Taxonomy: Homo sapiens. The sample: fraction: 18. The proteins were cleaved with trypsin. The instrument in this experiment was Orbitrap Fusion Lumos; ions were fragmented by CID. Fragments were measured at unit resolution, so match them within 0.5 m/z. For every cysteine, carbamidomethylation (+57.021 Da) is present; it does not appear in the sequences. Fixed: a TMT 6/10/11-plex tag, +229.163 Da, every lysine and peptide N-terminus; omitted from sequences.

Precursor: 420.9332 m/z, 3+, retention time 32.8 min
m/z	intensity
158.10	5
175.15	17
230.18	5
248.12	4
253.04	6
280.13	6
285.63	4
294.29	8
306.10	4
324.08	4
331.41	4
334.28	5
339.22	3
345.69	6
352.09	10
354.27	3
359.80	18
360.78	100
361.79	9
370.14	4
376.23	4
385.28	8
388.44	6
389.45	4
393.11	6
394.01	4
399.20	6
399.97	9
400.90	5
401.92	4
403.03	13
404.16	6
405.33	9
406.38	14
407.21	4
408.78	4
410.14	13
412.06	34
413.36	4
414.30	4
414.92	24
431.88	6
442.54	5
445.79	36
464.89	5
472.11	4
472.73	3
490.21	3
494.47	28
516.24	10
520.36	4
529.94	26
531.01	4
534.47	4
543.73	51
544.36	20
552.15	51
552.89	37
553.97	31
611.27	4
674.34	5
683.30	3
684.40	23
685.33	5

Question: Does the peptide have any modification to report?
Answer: None to report.

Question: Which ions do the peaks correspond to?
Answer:
175.15  y1
359.80  b2(2+)
410.14  b3(2+)
414.92  prec-H2O(3+)
445.79  b4(2+)
494.47  b5(2+)
543.73  b6(2+)
674.34  y6

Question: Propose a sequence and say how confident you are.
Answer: KMTAPVR
Estimated confidence: very high, 98%

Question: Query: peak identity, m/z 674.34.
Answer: m/z 674.34 = y6; the last 6 residues (MTAPVR), charge 1+.

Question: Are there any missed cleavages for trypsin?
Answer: Number missed: 1, directly after K1.

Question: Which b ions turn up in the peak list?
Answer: b2, b3, b4, b5 and b6.

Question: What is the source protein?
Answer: Leucine-rich repeat-containing protein 42 (LRRC42, Q9Y546), residues 220 to 226.